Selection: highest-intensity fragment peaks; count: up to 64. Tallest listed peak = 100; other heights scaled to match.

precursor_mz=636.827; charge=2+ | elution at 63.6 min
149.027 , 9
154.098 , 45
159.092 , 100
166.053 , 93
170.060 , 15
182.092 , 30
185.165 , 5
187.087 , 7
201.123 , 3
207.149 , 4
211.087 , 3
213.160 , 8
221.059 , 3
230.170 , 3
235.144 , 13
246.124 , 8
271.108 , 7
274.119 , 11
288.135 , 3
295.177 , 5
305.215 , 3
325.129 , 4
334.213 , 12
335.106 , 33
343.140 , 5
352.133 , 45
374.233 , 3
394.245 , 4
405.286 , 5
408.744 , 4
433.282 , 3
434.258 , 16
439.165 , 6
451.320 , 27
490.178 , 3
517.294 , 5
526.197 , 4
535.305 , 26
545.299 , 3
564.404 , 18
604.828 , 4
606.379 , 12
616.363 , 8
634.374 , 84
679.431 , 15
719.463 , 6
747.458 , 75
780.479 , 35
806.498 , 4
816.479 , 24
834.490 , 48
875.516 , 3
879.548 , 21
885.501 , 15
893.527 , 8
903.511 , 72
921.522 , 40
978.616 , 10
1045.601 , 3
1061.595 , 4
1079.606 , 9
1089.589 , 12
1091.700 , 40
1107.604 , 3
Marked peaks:
* 166.053 = y1+
* 352.133 = y2+
* 439.165 = y3+
* 526.197 = y4+
* 434.258 = b1+
* 535.305 = b2+
* 634.374 = b3+
* 747.458 = b4+
* 834.490 = b5+
* 921.522 = b6+
* 1107.604 = b7+
* 288.135 = y2-CH4SO+
* 517.294 = b2-H2O+
* 616.363 = b3-H2O+
* 816.479 = b5-H2O+
* 903.511 = b6-H2O+
* 1089.589 = b7-H2O+
* 606.379 = a3+
* 719.463 = a4+
* 806.498 = a5+
* 893.527 = a6+
* 1079.606 = a7+
* 604.828 = p-CH4SO++
* 185.165 = int VL-CO
* 201.123 = int TV
* 213.160 = int VL
* 246.124 = int SW-CO
* 274.119 = int SW
* 159.092 = imm W
* 305.215 = intact tag
Peptide matches:
* (+304.21)-ETVLSSWM(+15.99)	0.99
Monoisotopic mass: 1271.6392 Da; Bonds covered: 7 of 7; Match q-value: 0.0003; From protein: Calcium-dependent secretion activator 1 (Cadps, Q80TJ1); Position in protein: 229-236; Taxon: Mus musculus; Precursor neutral mass: 1271.639 Da

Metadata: Origin (species): Mus musculus. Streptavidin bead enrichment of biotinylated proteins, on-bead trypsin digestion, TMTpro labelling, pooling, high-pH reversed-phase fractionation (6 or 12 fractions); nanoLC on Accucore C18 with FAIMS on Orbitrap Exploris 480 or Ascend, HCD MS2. Experimental condition: extract: streptavidin-enriched biotinylated proteins; fraction: fraction 6. Protein cleavage by trypsin. The fragmentation method was HCD.